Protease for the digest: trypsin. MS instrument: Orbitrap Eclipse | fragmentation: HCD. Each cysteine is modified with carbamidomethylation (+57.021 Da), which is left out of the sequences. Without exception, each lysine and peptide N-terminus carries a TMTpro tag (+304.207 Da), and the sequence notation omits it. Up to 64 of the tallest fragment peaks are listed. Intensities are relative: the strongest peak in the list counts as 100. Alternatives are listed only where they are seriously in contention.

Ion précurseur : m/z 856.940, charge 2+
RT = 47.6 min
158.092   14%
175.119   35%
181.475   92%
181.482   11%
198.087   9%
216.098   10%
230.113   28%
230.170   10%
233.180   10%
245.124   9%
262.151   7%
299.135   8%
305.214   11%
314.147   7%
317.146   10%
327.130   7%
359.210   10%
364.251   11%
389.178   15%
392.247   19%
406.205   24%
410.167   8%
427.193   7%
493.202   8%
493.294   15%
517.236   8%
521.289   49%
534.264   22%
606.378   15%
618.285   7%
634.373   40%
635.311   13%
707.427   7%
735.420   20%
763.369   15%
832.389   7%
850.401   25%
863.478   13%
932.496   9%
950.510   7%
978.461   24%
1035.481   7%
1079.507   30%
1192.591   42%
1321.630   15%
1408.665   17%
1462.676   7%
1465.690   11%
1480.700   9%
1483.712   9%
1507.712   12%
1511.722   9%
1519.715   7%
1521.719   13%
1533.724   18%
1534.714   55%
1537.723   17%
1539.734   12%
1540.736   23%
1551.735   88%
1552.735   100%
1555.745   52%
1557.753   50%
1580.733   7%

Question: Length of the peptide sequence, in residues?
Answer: Its length is 13 residues.

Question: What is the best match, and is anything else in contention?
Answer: SELTQSQTQGSSR, 0.99

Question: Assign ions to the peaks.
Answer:
158.092	y(1)-17
175.119	y(1)
198.087	internal QS-18
216.098	internal QS
230.113	internal TQ
245.124	y(2)-17
262.151	y(2)
299.135	internal TQS-18
305.214	tag ion
317.146	internal TQS
364.251	a(1)
389.178	y(4)-17
392.247	b(1)
406.205	y(4)
493.294	a(2)
517.236	y(5)-17
521.289	b(2)
534.264	y(5)
606.378	a(3)
618.285	y(6)-17
634.373	b(3)
635.311	y(6)
707.427	a(4)
735.420	b(4)
763.369	y(7)
832.389	y(8)-18
850.401	y(8)
863.478	b(5)
932.496	b(6)-18
950.510	b(6)
978.461	y(9)
1079.507	y(10)
1192.591	y(11)
1321.630	y(12)

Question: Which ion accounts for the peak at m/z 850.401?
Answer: m/z 850.401 = y(8); the last 8 residues (SQTQGSSR), charge 1+.

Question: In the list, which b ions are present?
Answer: b1, b2, b3, b4, b5 and b6.

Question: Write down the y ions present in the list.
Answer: y1, y2, y4, y5, y6, y7, y8, y9, y10, y11 and y12.

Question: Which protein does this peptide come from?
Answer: Thyroid hormone receptor interactor 11 (Trip11, B2RY51, Mus musculus), residues 625 to 637.